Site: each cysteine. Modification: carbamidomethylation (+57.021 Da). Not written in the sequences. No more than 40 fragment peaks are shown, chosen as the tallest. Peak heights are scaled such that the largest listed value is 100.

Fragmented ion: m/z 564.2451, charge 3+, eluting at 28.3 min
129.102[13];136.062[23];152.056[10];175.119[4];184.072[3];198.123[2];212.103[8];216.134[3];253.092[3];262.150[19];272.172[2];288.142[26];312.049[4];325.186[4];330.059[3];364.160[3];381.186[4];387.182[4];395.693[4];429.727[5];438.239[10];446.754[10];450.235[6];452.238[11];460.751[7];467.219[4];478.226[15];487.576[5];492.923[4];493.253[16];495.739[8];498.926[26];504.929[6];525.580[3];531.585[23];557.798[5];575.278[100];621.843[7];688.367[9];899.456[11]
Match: S[+79.9663]NS[+79.9663]KSKPNLPSESR
Assignment confidence: confident, 98%
Mods: phosphorylation on S1 and phosphorylation on S3; Bonds covered: 8 of 13; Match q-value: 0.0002; Species: Homo sapiens; Measured neutral mass: 1689.713 Da
Peak assignments:
mz,ion
175.119,y1
262.150,y2
478.226,y4
575.278,y5
288.142,y5^2
688.367,y6
899.456,y8
450.235,y8^2
557.798,y10^2
621.843,y11^2
184.072,b2-98
531.585,parent-98^3
198.123,int(KS-18)
212.103,int(PN)
216.134,int(KS)
325.186,int(PNL)

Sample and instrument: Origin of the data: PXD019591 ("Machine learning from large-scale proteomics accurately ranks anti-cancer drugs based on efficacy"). Sampled organism(s): Homo sapiens. Experimental condition: material: cancer cell line. Enzyme: trypsin. The spectra were recorded on Q Exactive Plus.